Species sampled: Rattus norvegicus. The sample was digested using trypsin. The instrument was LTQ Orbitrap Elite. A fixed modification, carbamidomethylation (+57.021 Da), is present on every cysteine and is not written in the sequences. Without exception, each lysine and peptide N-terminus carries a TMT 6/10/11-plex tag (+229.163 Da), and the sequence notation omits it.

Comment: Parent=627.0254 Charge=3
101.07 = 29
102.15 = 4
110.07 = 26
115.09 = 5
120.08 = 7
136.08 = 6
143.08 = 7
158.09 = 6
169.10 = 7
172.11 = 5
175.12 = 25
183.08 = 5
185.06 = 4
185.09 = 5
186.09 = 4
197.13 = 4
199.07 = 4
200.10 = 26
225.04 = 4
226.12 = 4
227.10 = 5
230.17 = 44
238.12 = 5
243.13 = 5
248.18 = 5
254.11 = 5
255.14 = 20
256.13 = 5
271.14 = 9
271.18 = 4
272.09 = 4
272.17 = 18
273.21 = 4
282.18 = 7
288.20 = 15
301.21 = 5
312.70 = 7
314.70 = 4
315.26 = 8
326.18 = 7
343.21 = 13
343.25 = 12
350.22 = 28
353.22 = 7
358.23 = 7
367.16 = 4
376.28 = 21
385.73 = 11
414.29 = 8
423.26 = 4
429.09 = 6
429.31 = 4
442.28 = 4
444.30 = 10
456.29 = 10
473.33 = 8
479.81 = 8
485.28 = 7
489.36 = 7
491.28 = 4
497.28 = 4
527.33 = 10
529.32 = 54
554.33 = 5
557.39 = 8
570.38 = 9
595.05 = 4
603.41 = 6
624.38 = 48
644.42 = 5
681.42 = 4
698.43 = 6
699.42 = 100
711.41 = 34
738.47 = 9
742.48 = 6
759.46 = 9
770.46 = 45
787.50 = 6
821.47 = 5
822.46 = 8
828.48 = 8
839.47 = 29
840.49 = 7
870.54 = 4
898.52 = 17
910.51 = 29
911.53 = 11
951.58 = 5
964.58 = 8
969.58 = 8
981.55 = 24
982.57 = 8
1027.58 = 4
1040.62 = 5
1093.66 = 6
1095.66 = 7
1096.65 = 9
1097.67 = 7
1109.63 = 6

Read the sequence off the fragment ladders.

Charge 3+ and m/z 627.0254 put the neutral mass of the precursor at 1878.054 Da.

y ladder, starting at 19.018 for water plus a proton, read from the C-terminus:
y1 175.12: +156.10 = R
y2 272.17: +97.05 = P
y3 343.21: +71.04 = A
y4 456.29: +113.08 = L/I
y5 527.33: +71.04 = A
y6 624.38: +97.05 = P
y7 711.41: +87.03 = S
y8 839.47: +128.06 = Q
y9 910.51: +71.04 = A
y10 981.55: +71.04 = A
From the final y ion to the full peptide (MH+): 897.51 = a gap that this step does not resolve

Beginning at a proton (1.007), read the b ions from the N-terminus:
b1 343.25: +342.24 = L/I with the terminal +229.16
b2 414.29: +71.04 = A
b3 529.32: +115.03 = D
b5 699.42: +170.10 = a gap that fits A + V, or G + L/I (order open)
b6 770.46: +71.04 = A
b7 898.52: +128.06 = Q

Sequence with mass gaps: LAD<gap 170.10>AQAAQSPALAPR. L is written for L/I.

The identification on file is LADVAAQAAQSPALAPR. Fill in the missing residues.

170.10 = VA (calculated 170.106)
Peptide mass: 1878.053 Da (calculated).

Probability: 99%
What each peak is: 101.07: Q immonium; 115.09: int. AA-CO; 143.08: int. AA; 158.09: y1-NH3; 169.10: int. PA; 172.11: y3^2+; 175.12: y1; 185.09: int. SP; 200.10: int. AQ; 230.17: cleaved tag; 238.12: int. SPA-H2O; 255.14: y2-NH3; 256.13: int. SPA; 271.14: int. AAQ; 272.17: y2; 282.18: int. PAL; 312.70: y6^2+; 315.26: a1; 326.18: y3-NH3; 343.21: y3; 343.25: b1; 353.22: int. PALA; 414.29: b2; 456.29: y4; 527.33: y5; 529.32: b3; 624.38: y6; 681.42: b5-H2O; 699.42: b5; 711.41: y7; 770.46: b6; 839.47: y8; 898.52: b7; 910.51: y9; 981.55: y10